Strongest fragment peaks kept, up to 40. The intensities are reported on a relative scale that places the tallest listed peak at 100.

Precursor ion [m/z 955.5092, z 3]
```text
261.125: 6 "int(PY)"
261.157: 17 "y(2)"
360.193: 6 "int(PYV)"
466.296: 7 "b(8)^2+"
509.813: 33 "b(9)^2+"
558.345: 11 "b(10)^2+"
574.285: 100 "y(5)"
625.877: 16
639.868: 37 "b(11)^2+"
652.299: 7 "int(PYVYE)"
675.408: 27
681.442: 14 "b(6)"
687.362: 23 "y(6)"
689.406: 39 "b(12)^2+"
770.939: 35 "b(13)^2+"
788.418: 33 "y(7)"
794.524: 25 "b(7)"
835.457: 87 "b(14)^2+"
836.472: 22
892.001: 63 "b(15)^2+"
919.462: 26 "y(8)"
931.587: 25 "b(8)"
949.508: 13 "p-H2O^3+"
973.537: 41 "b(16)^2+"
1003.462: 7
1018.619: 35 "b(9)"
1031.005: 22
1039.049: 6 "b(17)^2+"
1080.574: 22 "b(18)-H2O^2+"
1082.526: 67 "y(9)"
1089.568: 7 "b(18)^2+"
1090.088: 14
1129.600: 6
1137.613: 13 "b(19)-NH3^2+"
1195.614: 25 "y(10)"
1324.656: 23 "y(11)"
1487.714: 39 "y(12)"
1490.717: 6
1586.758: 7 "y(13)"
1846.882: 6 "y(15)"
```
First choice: VLNRVVIHSPYVYEIYMTLPSENK
Certainty: 0.99
Close rivals: none found
Molecular formula: C132H206N32O37S
Intensity explained: 88%
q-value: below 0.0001
Protein: Acyl-coenzyme A diphosphatase NUDT19 (Nudt19, P11930)
Protein positions: 317-340
Neutral mass: 2863.506 Da
Order not shown by the fragments: V1-V6, P20-E22, N23-K24

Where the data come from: Sample from Mus musculus. The study asks how the mRNA-binding protein CLUH organises mitochondrial metabolism in liver cells in response to nutrients. Label-free proteomics compared primary hepatocytes from liver-specific Cluh knockout mice and wild-type littermates, under basal glucose-rich medium and after 2 h of HBSS starvation. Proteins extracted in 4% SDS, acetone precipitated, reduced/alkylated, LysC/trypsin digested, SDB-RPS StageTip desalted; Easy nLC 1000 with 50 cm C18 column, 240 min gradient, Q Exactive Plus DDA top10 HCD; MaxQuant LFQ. Experimental condition: material: primary hepatocytes; genotype: liver-specific Cluh knockout. Cleaved with trypsin. Frag. method: HCD.